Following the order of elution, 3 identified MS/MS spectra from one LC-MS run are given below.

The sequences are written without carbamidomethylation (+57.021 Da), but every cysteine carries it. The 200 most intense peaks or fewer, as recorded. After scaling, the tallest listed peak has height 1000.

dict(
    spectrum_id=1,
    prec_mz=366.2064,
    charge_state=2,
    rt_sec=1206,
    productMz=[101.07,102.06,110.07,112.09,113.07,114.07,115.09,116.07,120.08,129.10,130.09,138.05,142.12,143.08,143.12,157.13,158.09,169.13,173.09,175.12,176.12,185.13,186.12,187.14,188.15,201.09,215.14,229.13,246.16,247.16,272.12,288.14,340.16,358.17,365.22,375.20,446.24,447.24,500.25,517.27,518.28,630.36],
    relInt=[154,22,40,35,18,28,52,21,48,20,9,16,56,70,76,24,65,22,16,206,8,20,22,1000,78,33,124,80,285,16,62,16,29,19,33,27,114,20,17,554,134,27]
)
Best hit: TLAAEAR
Assignment confidence: 0.99
Molecular formula: C30H54N10O11; Order not shown by the fragments: none
Fragment assignments: 102.06 [immonium E]; 112.09 [immonium R-NH3]; 115.09 [internal AA-CO]; 143.08 [internal AA]; 157.13 [internal LA-CO]; 158.09 [y_1-NH3]; 173.09 [internal AE-CO]; 175.12 [y_1]; 176.12 [y_1 isotope]; 185.13 [internal LA]; 187.14 [a_2]; 188.15 [a_2 isotope]; 201.09 [internal AE]; 215.14 [b_2]; 229.13 [y_2-NH3]; 246.16 [y_2]; 247.16 [y_2 isotope]; 272.12 [internal AAE]; 358.17 [y_3-NH3]; 375.20 [y_3]; 446.24 [y_4]; 447.24 [y_4 isotope]; 500.25 [y_5-NH3]; 517.27 [y_5]; 518.28 [y_5 isotope]; 630.36 [y_6]

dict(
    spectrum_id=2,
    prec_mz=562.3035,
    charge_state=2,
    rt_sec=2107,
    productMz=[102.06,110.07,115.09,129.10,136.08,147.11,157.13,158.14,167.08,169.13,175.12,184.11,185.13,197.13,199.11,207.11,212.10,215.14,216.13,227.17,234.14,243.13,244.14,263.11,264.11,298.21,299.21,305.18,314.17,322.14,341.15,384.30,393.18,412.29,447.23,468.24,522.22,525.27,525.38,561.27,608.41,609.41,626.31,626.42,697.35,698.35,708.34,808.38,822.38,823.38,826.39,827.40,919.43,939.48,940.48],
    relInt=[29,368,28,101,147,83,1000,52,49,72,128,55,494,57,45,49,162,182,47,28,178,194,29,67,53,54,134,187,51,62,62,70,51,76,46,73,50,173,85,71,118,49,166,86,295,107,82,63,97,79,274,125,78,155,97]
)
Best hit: AIIEATGYASK
Assignment confidence: 0.99
Molecular formula: C50H82N12O17; Order not shown by the fragments: A1-I2
Fragment assignments: 102.06 [immonium E]; 129.10 [y_1-H2O]; 136.08 [immonium Y]; 147.11 [y_1]; 157.13 [a_2]; 158.14 [a_2 isotope]; 185.13 [b_2]; 215.14 [internal IE-CO]; 216.13 [y_2-H2O]; 227.17 [internal II]; 234.14 [y_2]; 243.13 [internal IE]; 244.14 [internal IE isotope]; 298.21 [b_3]; 305.18 [y_3]; 314.17 [internal IEA]; 322.14 [internal TGY]; 393.18 [internal ATGY]; 468.24 [y_4]; 525.27 [y_5]; 626.31 [y_6]; 697.35 [y_7]; 698.35 [y_7 isotope]; 808.38 [y_8-H2O]; 826.39 [y_8]; 827.40 [y_8 isotope]; 939.48 [y_9]; 940.48 [y_9 isotope]

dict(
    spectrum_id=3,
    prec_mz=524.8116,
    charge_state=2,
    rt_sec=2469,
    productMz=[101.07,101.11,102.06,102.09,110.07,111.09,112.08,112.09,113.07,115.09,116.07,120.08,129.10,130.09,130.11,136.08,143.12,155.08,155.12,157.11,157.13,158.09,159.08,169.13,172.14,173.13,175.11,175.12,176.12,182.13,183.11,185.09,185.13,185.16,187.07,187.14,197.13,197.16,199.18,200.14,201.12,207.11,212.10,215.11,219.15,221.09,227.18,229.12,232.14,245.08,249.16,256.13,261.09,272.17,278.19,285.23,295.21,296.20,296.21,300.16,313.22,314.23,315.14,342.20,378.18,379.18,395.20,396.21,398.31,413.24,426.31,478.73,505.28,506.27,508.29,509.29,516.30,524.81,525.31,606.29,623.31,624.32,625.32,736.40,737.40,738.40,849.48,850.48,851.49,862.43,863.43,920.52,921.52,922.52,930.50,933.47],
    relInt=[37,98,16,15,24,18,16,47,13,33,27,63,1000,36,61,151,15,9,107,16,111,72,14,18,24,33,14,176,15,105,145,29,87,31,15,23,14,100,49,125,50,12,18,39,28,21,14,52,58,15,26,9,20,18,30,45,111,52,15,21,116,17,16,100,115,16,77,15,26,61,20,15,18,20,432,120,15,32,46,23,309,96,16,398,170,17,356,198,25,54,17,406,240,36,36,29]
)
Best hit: KAILDIYGR
Assignment confidence: 0.99
Molecular formula: C48H81N13O13; Order not shown by the fragments: none
Fragment assignments: 101.11 [a_1]; 112.09 [immonium R-NH3]; 136.08 [immonium Y]; 157.11 [y_1-H2O]; 157.13 [internal AI-CO]; 158.09 [y_1-NH3]; 172.14 [a_2]; 175.12 [y_1]; 176.12 [y_1 isotope]; 182.13 [b_2-H2O]; 183.11 [b_2-NH3]; 185.13 [internal AI]; 199.18 [internal IL-CO]; 200.14 [b_2]; 201.12 [internal LD-CO]; 215.11 [y_2-NH3]; 221.09 [internal YG]; 227.18 [internal IL]; 229.12 [internal LD]; 232.14 [y_2]; 285.23 [a_3]; 295.21 [b_3-H2O]; 296.20 [b_3-NH3]; 296.21 [b_3-H2O isotope]; 313.22 [b_3]; 314.23 [b_3 isotope]; 342.20 [internal ILD]; 378.18 [y_3-NH3]; 379.18 [y_3-NH3 isotope]; 395.20 [y_3]; 396.21 [y_3 isotope]; 398.31 [a_4]; 413.24 [internal AILD]; 426.31 [b_4]; 508.29 [y_4]; 509.29 [y_4 isotope]; 516.30 [precursor-NH3(2+)]; 524.81 [precursor(2+)]; 606.29 [y_5-NH3]; 623.31 [y_5]; 624.32 [y_5 isotope]; 625.32 [y_5 2nd isotope]; 736.40 [y_6]; 737.40 [y_6 isotope]; 738.40 [y_6 2nd isotope]; 849.48 [y_7]; 850.48 [y_7 isotope]; 851.49 [y_7 2nd isotope]; 920.52 [y_8]; 921.52 [y_8 isotope]; 922.52 [y_8 2nd isotope]

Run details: Organism(s): Synechococcus elongatus PCC 7942 = FACHB-805. Sample conditions: strain: PCC 7942; material: isolated thylakoid membranes; genotype: wild type; medium: BG11; treatment: growth light (40 µmol photons m-2 s-1); time: 14 days. Peptides were generated by digestion with trypsin. MS instrument: Q Exactive.